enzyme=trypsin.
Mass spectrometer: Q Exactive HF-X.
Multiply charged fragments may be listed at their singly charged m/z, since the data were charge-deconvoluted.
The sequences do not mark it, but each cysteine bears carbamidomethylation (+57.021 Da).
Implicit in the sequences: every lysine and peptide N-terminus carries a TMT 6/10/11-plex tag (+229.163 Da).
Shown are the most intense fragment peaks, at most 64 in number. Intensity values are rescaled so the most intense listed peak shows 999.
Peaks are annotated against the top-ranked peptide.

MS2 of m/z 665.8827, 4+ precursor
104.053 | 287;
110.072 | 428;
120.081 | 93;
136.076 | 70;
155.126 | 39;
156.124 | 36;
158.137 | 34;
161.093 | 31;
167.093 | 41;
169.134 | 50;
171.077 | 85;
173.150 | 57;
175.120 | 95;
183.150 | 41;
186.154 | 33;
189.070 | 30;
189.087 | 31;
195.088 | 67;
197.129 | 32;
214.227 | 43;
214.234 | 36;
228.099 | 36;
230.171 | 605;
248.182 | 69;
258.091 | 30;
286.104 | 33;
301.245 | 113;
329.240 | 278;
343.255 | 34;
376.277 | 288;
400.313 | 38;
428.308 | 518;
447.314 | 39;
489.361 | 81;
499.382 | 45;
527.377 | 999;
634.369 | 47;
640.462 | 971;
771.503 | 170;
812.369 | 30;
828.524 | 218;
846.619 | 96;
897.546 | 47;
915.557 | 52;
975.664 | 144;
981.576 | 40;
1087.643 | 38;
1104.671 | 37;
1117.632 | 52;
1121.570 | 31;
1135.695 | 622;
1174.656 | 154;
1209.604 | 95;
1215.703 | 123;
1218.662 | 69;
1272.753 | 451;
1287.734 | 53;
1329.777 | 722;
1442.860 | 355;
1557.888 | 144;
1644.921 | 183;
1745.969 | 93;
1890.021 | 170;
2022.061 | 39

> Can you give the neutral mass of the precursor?
Taking the proton mass 1.00728 off the m/z and then multiplying by 4 gives 2659.502 Da.

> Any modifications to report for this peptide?
No, nothing to report.

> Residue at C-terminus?
K, that is, lysine.

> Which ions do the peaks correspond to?
  376.277 y1
  489.361 y2
  846.619 y3
  975.664 y4
  1135.695 y5
  1272.753 y6
  1329.777 y7
  1442.860 y8
  1557.888 y9
  1644.921 y10
  1745.969 y11
  1890.021 y13
  329.240 b1
  428.308 b2
  527.377 b3
  640.462 b4
  771.503 b5
  828.524 b6
  915.557 b7
  1218.662 b10
  897.546 b7-H2O
  301.245 a1
  400.313 a2
  499.382 a3
  161.093 ST-CO internal
  167.093 GH-CO internal
  171.077 ST-H2O internal
  189.070 MG internal
  189.087 ST internal
  195.088 GH internal
  104.053 imm. M
  110.072 imm. H
  230.171 whole tag

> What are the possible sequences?
VVVLMGSTSDLGHCEKIK (confidence 99%)

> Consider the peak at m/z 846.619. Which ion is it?
m/z 846.619 = y3; the last 3 residues (KIK), charge 1+.

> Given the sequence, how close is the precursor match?
From the calculated m/z, 665.8825, an error of +0.3 ppm follows.

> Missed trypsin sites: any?
1; cleavage was missed after K16.